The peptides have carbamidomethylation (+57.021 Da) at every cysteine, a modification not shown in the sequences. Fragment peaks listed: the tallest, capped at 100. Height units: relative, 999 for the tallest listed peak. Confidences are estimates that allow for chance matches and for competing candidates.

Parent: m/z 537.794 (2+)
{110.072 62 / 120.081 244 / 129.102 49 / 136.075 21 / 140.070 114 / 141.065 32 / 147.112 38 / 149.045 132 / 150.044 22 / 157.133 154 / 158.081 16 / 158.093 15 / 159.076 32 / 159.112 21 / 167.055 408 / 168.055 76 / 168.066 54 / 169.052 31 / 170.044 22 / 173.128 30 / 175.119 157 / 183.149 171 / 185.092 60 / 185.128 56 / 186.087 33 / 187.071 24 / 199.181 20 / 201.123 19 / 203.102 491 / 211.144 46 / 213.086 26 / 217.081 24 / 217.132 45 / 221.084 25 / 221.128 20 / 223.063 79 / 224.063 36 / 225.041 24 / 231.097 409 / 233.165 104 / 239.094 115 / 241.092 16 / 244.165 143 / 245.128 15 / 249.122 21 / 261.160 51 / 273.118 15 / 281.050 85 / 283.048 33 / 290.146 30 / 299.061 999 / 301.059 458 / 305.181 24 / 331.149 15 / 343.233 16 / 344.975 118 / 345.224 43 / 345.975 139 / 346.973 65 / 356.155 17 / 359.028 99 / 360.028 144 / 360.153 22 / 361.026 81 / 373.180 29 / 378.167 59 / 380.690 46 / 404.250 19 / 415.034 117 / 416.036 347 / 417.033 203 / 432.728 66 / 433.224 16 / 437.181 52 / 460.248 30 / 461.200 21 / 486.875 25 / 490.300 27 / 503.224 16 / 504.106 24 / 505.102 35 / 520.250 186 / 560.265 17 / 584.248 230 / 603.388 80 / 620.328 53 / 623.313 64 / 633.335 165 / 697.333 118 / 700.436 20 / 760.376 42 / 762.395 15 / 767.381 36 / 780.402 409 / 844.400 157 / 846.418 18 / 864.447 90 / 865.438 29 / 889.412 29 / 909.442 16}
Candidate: PLPFSEVTGK
Match confidence: 0.55
Lower-ranked matches: none
Neutral mass: 1073.573 Da
Annotation: 120.08: immonium F, 129.10: y1-H2O, 147.11: y1, 183.15: a2, 211.14: b2, 305.18: y3, 404.25: y4, 432.73: y8^2+, 620.33: y6, 864.45: y8

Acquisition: The digesting enzyme was trypsin. Fragmentation was carried out by HCD, with Q Exactive as the instrument.